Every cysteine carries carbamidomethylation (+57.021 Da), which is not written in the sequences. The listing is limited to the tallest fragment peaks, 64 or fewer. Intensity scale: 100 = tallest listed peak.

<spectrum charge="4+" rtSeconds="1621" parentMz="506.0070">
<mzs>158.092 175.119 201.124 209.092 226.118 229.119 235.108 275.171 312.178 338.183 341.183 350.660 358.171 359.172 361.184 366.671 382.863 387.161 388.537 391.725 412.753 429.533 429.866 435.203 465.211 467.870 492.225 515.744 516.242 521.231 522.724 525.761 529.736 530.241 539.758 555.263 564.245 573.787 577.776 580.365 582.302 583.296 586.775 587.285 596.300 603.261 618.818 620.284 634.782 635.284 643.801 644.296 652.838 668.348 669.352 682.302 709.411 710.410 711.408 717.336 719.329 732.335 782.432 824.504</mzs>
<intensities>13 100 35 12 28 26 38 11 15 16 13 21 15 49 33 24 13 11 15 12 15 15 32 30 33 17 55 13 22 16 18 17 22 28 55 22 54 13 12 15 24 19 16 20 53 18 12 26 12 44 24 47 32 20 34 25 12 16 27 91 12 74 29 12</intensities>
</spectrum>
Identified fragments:
y1+ +R	175.119
y3+ +AD	361.184
y4+ +M	492.225
y5+ +Q	620.284
y6+ +P	717.336
y6++	359.172
b3+ +KPD	341.183
b9++	539.758
b10++ +I	596.300
b11++ +I	652.838
y1-NH3+	158.092
y5-NH3+	603.261
y6-NH3++	350.660
Sequence: KPDHKN(deam)GHYIIPQMADR
Confidence: 0.85
Alternatives: anything else [0.15]
Modified residues: deamidation on N6
Calculated monoisotopic mass: 2019.9949 Da
Cleavages seen: 8 of 16
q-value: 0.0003
Residues the ladder does not order: K1-D3, H4-Y9, A15-D16

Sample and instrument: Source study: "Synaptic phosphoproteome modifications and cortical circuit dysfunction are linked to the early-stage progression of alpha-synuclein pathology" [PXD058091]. The material is from Mus musculus. Sample details: strain: C57; material: sensorimotor cortex homogenate; treatment: alpha-synuclein preformed fibrils; time: 3 months post-injection; extract: phosphopeptide enrichment (PolyMAC). The proteins had been digested by trypsin. MS2 spectra: HCD, acquired on Orbitrap Fusion Lumos.